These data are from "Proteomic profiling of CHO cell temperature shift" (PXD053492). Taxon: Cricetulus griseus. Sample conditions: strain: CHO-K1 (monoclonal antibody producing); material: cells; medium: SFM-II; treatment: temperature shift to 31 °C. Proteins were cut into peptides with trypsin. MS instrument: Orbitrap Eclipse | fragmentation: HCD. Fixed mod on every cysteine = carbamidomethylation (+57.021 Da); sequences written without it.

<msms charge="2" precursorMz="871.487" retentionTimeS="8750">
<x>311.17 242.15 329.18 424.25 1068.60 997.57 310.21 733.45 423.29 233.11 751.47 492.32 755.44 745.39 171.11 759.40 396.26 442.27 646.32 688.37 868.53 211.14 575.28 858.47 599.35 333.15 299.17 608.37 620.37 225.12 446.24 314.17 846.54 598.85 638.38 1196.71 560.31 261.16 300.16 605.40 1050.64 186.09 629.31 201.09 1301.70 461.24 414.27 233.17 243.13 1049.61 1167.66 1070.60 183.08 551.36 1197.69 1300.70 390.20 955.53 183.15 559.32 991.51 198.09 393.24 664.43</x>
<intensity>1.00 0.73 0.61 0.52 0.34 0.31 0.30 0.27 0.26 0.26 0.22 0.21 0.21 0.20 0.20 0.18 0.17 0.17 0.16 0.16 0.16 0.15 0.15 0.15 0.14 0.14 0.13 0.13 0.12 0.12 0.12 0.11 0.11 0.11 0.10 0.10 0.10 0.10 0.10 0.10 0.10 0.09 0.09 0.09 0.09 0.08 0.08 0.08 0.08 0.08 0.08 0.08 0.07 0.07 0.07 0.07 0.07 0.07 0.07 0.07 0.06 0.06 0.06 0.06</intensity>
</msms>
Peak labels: 233.11: y2; 991.51: y9; 1300.70: y12; 242.15: b2; 329.18: b3; 442.27: b4; 751.47: b7; 1049.61: b10; 1196.71: b11; 225.12: b2-NH3; 311.17: b3-H2O; 424.25: b4-H2O; 733.45: b7-H2O; 846.54: b8-H2O; 414.27: a4; 171.11: IG internal; 183.08: EA-H2O internal; 183.15: IP-CO internal; 186.09: GQ internal; 201.09: EA internal; 211.14: IP internal; 233.17: FL-CO internal; 243.13: LE internal; 261.16: FL internal; 299.17: IGQ internal; 300.16: EAV internal; 310.21: PLV internal; 314.17: LEA internal; 333.15: GQF internal; 390.20: FLE internal; 423.29: IPLV internal; 446.24: IGQF internal; 461.24: FLEA internal; 608.37: PLVIGQ internal; 1301.70: y12 isotope
Putative peptide: IQSIPLVIGQFLEAVD
How sure: probable
Modifications: none
Calculated monoisotopic mass: 1740.9662 Da
Share of listed intensity explained: 64%
Specificity: one end was not made by the enzyme